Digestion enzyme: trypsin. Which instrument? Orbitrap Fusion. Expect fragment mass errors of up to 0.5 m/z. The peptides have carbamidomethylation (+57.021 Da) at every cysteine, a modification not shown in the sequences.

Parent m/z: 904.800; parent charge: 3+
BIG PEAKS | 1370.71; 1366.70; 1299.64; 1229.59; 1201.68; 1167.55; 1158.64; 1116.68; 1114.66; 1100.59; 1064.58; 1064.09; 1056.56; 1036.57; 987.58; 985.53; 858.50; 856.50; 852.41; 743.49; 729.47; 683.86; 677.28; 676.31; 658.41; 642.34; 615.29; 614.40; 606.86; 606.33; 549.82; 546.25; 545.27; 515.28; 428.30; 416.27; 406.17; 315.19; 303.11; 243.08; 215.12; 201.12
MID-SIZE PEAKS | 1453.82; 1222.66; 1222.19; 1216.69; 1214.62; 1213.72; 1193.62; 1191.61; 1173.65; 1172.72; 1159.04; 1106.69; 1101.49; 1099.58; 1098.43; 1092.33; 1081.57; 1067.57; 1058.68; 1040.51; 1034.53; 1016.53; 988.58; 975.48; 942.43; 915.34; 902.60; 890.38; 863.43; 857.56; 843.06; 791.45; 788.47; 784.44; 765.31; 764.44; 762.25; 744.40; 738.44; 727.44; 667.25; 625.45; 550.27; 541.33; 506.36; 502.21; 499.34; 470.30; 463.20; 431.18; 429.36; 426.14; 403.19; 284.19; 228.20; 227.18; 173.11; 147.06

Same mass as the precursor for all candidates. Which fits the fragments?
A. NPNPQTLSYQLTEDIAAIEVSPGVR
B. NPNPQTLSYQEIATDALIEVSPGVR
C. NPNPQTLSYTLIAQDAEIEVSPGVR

Choose C, NPNPQTLSYTLIAQDAEIEVSPGVR.

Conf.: near certain
Peaks accounted for: b4-NH3 406.17; y4 428.30; y5 515.28; y6 614.40; y7 743.49; y7 isotope 744.40; b7 765.31; b8 852.41; y8 856.50; y8 isotope 857.56; y9 985.53; y10 1056.56; y20^2+ 1081.57; b20^2+ or b10-NH3 1099.58; b10 1116.68; b22^2+ 1191.61; b11 1229.59; y12 or y24^2+ 1299.64; y13 1370.71